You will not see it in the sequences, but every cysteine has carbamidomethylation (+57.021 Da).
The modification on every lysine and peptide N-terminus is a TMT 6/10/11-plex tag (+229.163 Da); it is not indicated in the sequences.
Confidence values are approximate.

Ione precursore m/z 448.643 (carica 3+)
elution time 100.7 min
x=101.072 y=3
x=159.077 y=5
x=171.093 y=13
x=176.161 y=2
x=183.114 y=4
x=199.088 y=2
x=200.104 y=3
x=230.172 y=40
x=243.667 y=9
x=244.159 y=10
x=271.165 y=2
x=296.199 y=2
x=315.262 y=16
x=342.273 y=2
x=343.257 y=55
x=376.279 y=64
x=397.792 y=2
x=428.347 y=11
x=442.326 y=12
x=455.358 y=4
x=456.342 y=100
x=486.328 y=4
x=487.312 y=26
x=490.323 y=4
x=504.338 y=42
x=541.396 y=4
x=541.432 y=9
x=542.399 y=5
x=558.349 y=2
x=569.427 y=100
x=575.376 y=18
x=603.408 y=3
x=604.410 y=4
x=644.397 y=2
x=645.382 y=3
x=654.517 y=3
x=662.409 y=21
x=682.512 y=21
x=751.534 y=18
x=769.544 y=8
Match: LILLSAQK (almost certain)
Mods: only the fixed ones
Calculated mass: 1342.8954 Da
Bond coverage: 7 of 7
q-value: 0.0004
Protein: Lon protease (lon, B8FVH1)
Position in protein: 45-52
Organism: Desulfitobacterium hafniense
Neutral mass: 1342.907 Da
Stretches of unproven order: none
What each peak is: {"y1": 376.279, "y2": 504.338, "y3": 575.376, "y4": 662.409, "b1": 343.257, "b2": 456.342, "b3": 569.427, "b4": 682.512, "b5": 769.544, "y2-H2O": 486.328, "y2-NH3": 487.312, "y2-NH3(2+)": 244.159, "y3-NH3": 558.349, "y4-H2O": 644.397, "y4-NH3": 645.382, "b5-H2O": 751.534, "a1": 315.262, "a2": 428.347, "a3": 541.432, "a4": 654.517, "internal SA": 159.077, "internal AQ": 200.104, "immonium Q": 101.072, "intact tag": 230.172}

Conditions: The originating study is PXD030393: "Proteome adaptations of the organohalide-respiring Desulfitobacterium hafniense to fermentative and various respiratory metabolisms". Source species: Desulfitobacterium hafniense DCB-2. Sample conditions: strain: DCB-2; material: cells; extract: OFF-Gel peptide fraction; fraction: 12. Proteins were subjected to digestion with trypsin. Run on Orbitrap Fusion Lumos, fragmented with HCD.